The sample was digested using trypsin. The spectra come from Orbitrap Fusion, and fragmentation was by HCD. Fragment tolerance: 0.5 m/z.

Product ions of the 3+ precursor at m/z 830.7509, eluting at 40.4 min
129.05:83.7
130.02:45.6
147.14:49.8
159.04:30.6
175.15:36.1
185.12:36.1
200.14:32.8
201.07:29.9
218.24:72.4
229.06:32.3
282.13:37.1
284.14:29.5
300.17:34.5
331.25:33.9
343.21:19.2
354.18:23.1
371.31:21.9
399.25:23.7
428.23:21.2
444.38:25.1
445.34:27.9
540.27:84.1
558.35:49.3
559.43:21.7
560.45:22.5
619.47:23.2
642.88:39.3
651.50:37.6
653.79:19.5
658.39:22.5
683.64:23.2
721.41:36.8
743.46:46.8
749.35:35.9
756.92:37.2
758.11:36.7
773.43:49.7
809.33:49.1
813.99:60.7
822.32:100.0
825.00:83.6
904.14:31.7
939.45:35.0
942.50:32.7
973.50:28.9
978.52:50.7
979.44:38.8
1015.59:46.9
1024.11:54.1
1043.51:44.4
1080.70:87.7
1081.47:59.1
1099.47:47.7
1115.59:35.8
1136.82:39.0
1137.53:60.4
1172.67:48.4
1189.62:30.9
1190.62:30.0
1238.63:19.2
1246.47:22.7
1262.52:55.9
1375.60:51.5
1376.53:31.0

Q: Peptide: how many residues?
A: It contains 22 residues.

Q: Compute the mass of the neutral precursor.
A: First m/z − 1.00728, then × 3: 2489.231 Da.

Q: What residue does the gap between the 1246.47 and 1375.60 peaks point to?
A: The gap is 129.13, which matches glutamate (E), residue mass 129.04.

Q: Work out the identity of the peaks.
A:
* 147.14 = y1
* 218.24 = y2
* 331.25 = y3
* 444.38 = y4
* 978.52 = y9
* 1115.59 = y10
* 651.50 = y12(2+)
* 904.14 = y17(2+)
* 343.21 = b2
* 973.50 = b8
* 1189.62 = b10
* 1246.47 = b11
* 1375.60 = b12
* 756.92 = b13(2+)
* 813.99 = b15(2+)
* 1024.11 = b18(2+)
* 1080.70 = b19(2+)
* 1137.53 = b20(2+)
* 1172.67 = b21(2+)
* 129.05 = y1-18
* 200.14 = y2-18
* 399.25 = b6-18(2+)
* 825.00 = p-18(3+)
* 159.04 = immonium W
* 979.44 = y9+i
* 1376.53 = b12+i

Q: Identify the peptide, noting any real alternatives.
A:
* WRVEIMSASEGEHGGYKEIIAK, probability 0.99

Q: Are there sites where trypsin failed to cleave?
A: The number of missed sites is 2: after R2 and K17.